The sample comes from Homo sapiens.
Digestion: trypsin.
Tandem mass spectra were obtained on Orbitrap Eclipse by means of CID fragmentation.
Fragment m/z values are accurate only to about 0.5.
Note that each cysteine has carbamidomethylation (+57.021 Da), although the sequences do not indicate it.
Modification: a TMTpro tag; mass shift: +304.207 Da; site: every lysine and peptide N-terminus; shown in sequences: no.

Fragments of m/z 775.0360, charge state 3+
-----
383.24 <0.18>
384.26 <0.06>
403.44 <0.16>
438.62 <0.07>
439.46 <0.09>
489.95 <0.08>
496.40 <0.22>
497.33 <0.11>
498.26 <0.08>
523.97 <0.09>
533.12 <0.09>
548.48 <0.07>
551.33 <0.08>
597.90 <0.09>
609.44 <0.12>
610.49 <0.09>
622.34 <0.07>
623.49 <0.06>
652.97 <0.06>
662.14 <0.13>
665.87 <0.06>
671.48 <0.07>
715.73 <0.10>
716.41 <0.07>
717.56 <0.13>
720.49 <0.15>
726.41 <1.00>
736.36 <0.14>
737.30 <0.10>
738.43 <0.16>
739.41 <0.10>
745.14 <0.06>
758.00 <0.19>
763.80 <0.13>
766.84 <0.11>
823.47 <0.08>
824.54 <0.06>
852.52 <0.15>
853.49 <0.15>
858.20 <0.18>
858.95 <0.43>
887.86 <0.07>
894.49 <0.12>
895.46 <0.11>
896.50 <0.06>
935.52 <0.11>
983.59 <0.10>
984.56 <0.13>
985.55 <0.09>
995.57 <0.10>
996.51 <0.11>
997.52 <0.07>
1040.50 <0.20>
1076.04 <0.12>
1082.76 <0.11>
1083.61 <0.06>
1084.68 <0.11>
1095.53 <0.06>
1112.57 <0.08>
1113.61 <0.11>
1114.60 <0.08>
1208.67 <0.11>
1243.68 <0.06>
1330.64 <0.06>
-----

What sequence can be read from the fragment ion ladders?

Precursor m/z 775.0360, charge 3+, neutral mass 2322.086 Da.

Start at 19.018 (water plus a proton) and follow the y series from the C-terminus:
y? 383.24: +364.22 = a stretch that the mass alone does not identify
y? 496.40: +113.16 = L/I
y? 609.44: +113.04 = L/I
y? 738.43: +128.99 = E
y? 852.52: +114.09 = N
y? 983.59: +131.07 = M
y? 1112.57: +128.98 = E
MH+ minus the last y ion: 1210.52 = a stretch that the mass alone does not identify

Here is the b series, read from the N-terminus and starting from a proton (1.007):
b2 551.33: +550.32 = a gap that may be D + M, or F + V, or M(+15.99) + V, after taking off the terminal +304.21 (this step gives no order)
b3 622.34: +71.01 = A
b4 736.36: +114.02 = N
b5 823.47: +87.11 = S
b6 894.49: +71.02 = A
b7 995.57: +101.08 = T

The complement of y 1112.57 lies 215.96 from b 995.57: a gap that may be D + T, or E + S (this step gives no order)

The steps fix {550.32}ANSAT{215.96}EMNELL{364.22}, where a mass stands for residues that they leave open. Read L as L or I.

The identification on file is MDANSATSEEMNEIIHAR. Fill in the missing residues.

Gap 550.32 -> [TMTpro]-MD (550.275)
Gap 215.96 -> SE (216.075)
Gap 364.22 -> HAR (364.197)
Its calculated mass is 2322.090 Da, and the precursor gives 2322.086.

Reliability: almost certain
Explained peaks:
- 496.40: y4
- 858.20: b13++
- 383.24: y3
- 738.43: y6
- 720.49: y6-H2O
- 852.52: y7
- 736.36: b4
- 894.49: b6
- 609.44: y5
- 935.52: y17-H2O++
- 715.73: y12++
- 983.59: y8
- 995.57: b7
- 1112.57: y9
- 823.47: b5
- 551.33: b2
- 622.34: b3
- 384.26: y3 iso1
- 1095.53: y9-NH3